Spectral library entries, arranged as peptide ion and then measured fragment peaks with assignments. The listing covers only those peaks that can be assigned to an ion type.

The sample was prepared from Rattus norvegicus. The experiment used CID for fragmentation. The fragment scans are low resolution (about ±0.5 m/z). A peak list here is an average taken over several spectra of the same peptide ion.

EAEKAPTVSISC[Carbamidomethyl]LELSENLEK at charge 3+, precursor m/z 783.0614
632.40 42 y5
685.00 21 b13-H2O++
693.80 14 b13++
719.30 66 y6
758.60 31 b14++
811.40 57 y14++
814.80 24 b15++
826.40 12 b8
832.40 26 y7
833.50 12 y7 iso1
858.40 29 b16++
923.10 23 b17++
961.40 24 y8
962.40 14 y8 iso1
1026.50 31 b10
1027.60 42 b19-H2O++
1036.70 49 b19++
1074.60 12 y9
1092.10 29 b20-H2O++
1101.30 100 b20++
Confidence in the match: very high, 99%